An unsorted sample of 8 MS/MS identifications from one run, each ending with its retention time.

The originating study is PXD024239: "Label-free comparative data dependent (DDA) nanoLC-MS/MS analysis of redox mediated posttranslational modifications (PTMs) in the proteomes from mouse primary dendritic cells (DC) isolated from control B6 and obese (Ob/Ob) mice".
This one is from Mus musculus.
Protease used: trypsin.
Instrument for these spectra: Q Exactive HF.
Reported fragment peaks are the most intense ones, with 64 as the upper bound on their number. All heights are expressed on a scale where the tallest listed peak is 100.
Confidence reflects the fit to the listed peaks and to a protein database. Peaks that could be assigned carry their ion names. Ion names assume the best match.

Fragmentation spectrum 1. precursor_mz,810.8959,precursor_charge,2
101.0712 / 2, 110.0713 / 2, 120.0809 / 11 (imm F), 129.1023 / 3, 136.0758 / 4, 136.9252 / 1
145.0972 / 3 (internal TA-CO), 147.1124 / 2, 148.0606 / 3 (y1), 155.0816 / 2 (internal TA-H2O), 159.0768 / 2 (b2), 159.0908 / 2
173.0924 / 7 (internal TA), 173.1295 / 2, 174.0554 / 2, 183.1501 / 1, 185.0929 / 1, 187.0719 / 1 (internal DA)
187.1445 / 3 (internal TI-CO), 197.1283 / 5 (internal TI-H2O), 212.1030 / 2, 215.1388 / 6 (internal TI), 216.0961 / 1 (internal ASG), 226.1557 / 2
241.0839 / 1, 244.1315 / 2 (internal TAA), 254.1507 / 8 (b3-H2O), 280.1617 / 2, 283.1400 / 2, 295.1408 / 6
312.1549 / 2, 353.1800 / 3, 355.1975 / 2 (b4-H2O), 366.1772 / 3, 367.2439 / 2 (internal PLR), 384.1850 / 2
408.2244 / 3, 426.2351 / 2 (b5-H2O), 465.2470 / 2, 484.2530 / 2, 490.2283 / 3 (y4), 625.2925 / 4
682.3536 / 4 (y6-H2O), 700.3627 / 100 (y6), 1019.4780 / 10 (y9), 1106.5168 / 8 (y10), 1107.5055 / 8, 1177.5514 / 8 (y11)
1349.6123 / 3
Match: GTITAASGFDPLRDAE
Posterior probability: 0.99
Eluted at 51.1 min

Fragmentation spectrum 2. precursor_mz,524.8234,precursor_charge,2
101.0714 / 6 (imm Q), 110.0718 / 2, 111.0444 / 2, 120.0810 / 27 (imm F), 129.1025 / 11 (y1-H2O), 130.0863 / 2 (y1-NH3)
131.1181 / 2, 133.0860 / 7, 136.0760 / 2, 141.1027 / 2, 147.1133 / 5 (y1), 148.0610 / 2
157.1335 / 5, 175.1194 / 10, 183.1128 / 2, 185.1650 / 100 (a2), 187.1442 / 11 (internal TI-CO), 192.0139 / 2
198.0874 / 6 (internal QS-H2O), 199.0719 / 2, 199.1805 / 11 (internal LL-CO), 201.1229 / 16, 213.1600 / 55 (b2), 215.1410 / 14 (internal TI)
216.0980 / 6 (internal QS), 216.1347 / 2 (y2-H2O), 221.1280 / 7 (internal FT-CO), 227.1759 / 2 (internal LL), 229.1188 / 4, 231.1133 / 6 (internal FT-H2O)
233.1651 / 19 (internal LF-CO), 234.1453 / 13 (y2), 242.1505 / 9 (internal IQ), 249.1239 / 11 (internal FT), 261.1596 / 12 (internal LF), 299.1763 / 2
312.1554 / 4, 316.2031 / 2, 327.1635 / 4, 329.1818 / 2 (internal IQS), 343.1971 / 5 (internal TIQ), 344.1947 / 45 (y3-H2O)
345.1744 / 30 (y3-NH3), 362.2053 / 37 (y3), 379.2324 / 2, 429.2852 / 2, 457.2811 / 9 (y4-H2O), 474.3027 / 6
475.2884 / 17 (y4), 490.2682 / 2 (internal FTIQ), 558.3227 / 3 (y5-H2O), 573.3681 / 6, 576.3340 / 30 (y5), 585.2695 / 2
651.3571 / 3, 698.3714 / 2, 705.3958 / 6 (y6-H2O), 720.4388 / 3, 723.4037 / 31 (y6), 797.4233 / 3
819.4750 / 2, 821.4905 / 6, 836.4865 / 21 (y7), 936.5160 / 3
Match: VLLFTIQSK
Posterior probability: 0.99
Eluted at 51.7 min

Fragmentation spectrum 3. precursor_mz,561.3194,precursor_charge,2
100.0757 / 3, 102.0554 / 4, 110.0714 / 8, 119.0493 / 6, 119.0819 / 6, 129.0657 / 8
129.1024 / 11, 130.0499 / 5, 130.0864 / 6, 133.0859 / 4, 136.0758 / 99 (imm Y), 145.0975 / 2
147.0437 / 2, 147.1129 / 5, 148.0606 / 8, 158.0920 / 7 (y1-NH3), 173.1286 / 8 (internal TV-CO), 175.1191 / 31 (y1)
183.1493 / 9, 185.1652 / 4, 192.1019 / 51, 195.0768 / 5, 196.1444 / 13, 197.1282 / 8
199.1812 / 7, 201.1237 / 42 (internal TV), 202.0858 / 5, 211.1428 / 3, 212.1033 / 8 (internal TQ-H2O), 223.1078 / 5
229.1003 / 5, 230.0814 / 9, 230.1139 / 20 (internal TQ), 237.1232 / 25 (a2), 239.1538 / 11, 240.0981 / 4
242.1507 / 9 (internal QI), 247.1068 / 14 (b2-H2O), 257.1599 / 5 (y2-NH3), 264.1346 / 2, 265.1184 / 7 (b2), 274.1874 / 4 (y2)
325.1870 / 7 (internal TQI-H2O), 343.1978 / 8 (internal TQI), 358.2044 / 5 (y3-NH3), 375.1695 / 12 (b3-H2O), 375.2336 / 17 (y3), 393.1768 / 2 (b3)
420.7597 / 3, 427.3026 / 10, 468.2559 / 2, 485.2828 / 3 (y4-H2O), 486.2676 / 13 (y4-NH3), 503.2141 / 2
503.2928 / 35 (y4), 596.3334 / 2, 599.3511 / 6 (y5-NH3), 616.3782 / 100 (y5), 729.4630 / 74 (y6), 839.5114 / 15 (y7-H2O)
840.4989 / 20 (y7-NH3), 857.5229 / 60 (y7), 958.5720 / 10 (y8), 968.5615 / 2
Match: YTQILQTVR
Posterior probability: 0.99
Eluted at 34.2 min

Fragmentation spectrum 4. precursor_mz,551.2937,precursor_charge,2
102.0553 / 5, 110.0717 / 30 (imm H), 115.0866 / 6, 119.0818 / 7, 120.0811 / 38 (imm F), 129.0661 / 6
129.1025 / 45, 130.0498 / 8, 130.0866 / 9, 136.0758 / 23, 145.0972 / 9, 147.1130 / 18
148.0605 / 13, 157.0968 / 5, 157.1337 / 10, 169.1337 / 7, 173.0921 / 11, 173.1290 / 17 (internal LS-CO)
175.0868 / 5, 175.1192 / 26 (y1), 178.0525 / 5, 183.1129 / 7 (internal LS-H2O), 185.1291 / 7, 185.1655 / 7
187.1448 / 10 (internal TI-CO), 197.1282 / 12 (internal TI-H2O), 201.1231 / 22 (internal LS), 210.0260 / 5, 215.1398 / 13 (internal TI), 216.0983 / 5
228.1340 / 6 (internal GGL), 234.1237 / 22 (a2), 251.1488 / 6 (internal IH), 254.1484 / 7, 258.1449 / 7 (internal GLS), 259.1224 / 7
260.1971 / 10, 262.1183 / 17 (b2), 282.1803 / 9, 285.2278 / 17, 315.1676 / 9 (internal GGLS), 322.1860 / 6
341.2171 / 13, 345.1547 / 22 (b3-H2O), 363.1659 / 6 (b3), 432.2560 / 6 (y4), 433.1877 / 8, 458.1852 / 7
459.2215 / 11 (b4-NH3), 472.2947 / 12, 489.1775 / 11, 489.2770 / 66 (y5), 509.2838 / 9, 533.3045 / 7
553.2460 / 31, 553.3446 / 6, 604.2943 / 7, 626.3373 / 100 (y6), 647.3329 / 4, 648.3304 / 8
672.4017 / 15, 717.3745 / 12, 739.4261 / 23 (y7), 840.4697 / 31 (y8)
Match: NFTIHGGLSR
Posterior probability: 0.99
Eluted at 28.1 min

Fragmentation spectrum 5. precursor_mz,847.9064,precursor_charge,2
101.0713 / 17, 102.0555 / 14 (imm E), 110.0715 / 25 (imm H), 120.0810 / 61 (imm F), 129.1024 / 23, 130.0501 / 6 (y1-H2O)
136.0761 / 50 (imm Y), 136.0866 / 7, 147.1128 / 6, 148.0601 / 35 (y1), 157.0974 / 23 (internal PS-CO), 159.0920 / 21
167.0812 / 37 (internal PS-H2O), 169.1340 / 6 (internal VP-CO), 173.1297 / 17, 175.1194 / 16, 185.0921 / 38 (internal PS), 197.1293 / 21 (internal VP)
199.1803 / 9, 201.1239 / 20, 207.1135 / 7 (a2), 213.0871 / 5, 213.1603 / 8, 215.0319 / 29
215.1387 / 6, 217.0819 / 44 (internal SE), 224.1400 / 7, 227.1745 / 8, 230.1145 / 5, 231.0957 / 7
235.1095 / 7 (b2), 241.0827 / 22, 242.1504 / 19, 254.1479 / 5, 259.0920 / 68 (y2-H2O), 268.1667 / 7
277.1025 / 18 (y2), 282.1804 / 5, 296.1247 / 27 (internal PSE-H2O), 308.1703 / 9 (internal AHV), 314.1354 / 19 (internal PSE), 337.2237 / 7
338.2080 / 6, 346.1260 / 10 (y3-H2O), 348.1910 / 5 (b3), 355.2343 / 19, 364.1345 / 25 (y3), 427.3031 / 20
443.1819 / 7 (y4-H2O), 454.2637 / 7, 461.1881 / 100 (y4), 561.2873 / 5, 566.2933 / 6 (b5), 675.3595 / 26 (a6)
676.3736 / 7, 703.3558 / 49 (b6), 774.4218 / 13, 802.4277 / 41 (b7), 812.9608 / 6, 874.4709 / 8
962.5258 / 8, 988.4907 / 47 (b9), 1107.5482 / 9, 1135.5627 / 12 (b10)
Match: AYLFAHVADFVPSEE
Posterior probability: 0.99
Eluted at 64.6 min

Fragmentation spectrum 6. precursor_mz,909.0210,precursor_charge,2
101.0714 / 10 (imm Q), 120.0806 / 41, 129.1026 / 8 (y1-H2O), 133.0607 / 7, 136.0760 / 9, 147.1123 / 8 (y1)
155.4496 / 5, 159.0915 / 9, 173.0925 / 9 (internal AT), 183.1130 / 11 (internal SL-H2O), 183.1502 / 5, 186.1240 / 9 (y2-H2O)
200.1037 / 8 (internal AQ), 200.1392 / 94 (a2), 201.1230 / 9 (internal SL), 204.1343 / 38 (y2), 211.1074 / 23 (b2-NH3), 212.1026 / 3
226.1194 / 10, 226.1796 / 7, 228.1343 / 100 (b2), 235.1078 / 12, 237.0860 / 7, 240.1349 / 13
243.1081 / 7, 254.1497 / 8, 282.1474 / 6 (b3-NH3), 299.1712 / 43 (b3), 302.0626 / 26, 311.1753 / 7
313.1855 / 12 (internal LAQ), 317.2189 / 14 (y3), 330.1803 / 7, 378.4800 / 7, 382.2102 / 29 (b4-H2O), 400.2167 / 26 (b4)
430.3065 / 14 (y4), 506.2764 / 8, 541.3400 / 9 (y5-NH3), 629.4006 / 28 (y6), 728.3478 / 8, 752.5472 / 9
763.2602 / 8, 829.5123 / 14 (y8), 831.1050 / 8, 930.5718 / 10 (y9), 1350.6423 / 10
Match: NLATATTTLTSLAQLLGK
Posterior probability: 0.99
Eluted at 80.9 min

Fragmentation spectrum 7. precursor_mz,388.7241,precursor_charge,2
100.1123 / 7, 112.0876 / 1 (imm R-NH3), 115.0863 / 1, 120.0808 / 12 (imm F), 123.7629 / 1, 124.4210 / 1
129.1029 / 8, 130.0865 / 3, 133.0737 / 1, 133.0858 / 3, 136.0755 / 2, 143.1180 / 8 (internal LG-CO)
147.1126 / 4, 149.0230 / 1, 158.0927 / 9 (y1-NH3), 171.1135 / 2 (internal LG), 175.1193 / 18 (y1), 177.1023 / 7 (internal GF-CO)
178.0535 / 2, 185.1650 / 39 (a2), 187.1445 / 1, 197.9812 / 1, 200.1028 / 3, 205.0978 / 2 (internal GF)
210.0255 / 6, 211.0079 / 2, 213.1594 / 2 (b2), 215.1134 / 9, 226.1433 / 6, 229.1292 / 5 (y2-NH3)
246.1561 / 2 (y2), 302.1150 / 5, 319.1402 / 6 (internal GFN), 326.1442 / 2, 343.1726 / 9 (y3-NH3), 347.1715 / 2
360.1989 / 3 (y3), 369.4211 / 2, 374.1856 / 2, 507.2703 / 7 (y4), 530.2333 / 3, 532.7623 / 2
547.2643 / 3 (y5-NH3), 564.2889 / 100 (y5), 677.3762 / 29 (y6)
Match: VLGFNAR
Posterior probability: 0.99
Eluted at 30.2 min

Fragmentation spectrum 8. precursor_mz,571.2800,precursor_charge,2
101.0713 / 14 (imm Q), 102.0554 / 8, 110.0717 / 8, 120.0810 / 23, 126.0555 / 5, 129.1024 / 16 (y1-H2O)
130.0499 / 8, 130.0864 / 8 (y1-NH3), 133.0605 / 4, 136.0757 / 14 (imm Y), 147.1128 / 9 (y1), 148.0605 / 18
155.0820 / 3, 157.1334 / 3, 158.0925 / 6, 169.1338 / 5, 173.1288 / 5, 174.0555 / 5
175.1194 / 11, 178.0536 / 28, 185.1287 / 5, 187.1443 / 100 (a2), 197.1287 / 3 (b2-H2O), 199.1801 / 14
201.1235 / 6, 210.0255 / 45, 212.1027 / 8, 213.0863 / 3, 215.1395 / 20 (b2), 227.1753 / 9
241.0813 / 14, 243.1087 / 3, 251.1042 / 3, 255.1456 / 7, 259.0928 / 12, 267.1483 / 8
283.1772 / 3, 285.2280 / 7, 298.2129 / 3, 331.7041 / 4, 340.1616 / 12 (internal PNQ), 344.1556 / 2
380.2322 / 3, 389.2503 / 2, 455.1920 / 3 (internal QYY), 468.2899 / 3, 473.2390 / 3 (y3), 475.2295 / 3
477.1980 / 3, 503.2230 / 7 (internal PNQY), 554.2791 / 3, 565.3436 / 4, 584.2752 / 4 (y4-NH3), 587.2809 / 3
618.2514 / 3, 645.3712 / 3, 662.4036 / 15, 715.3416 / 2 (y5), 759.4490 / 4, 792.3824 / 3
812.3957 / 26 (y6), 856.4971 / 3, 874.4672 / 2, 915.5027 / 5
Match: TLDPNQYYK
Posterior probability: 0.99
Eluted at 29.5 min